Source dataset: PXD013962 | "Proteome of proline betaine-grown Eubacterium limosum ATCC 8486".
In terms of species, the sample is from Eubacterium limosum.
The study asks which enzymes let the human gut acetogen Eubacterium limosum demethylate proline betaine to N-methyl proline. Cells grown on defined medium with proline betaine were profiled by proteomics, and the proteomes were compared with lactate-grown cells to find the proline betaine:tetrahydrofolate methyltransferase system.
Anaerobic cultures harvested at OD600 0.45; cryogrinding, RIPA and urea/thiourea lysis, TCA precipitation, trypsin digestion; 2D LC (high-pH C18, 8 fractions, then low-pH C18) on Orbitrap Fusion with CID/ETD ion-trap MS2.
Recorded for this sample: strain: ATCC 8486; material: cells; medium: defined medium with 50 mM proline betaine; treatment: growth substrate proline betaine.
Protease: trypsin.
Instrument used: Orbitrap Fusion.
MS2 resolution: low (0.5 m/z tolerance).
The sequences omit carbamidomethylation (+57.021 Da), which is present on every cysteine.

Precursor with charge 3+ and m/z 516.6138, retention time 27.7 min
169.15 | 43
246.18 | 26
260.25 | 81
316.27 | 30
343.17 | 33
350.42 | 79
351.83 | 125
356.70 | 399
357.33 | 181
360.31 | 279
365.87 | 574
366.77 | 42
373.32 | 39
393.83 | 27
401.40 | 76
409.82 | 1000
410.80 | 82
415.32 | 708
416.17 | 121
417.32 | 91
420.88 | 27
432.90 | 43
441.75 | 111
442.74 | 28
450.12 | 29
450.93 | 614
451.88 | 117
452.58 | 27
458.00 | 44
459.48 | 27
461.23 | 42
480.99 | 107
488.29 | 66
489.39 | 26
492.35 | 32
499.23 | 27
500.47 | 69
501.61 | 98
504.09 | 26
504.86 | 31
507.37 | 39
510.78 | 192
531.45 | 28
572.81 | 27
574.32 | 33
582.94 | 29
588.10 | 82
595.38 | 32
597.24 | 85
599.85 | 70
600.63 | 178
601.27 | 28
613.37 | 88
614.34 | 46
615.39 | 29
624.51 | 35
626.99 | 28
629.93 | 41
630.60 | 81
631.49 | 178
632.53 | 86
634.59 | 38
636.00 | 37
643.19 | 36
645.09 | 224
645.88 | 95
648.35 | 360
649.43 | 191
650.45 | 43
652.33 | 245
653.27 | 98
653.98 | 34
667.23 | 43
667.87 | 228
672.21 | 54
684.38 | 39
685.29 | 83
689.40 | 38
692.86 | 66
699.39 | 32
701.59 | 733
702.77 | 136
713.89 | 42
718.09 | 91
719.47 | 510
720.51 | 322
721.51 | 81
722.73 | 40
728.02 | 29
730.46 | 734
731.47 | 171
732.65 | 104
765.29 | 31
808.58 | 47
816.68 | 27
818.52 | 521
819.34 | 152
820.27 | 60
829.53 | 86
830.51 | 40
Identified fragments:
ion	m/z
y2 +IK	260.25
y4 +DI	488.29
y5 +C	648.35
y6 +A	719.47
y6²⁺	360.31
y7 +V	818.52
y7²⁺	409.82
y10²⁺ +ETV	574.32
b6	730.46
b6²⁺	365.87
b7 +V	829.53
b7²⁺	415.32
b8²⁺ +A	450.93
b11²⁺ +CDI	645.09
b12²⁺ +I	701.59
b5-H2O	613.37
p-H2O³⁺	510.78
y4+i	489.39
y5+i	649.43
b6+i	731.47
y7+i	819.34
b7+i	830.51
Suggested sequence: RLMETVVACDIIK (prob. 0.99)
Modifications: only the fixed ones; Elemental formula: C66H118N18O20S2; Precursor error: -1.0 ppm; Intensity explained: 57%; Bond coverage: 7 of 12; Protein's organism: Eubacterium limosum; Residues whose order the peaks leave open: R1-M3, E4-V6, D10-I11